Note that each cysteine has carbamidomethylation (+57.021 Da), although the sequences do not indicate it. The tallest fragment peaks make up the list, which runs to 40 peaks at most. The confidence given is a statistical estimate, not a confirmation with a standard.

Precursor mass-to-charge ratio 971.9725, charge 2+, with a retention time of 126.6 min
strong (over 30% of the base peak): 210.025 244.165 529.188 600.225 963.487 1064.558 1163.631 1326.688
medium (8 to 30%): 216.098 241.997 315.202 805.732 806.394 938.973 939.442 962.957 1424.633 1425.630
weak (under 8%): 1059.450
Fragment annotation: 244.165 -> y(2) | 315.202 -> y(3) | 1064.558 -> y(10) | 1163.631 -> y(11) | 1326.688 -> y(12) | 216.098 -> b(2) | 529.188 -> b(5)-NH3 | 600.225 -> b(6)-NH3 | 962.957 -> p-H2O²⁺
Peptide matches:
- QSTNDAYVTADYTVVAPK | 90%
Formula: C85H131N21O31
Calculated mass: 1941.9320 Da
Precursor mass error: -0.8 ppm
Backbone bonds with an ion: 6 of 17
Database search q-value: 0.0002
Protein match: Multidrug efflux MFS membrane fusion protein (PP_1272, Q88NE0)
Species: Pseudomonas putida
Order taken from the database: Q1-S2, T3-A6, T9-V15, P17-K18

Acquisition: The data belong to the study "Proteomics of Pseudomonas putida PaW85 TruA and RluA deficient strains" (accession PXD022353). Sample species: Pseudomonas putida KT2440. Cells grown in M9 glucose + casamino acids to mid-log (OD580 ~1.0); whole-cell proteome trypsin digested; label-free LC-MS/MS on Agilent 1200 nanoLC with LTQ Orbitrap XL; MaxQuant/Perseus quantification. Experimental condition: strain: PaW85 (KT2440 isogenic); material: whole cells; genotype: wild type; medium: M9 glucose + casamino acids; time: mid-log phase. The protein sample was treated with trypsin for digestion. Instrument | LTQ Orbitrap XL.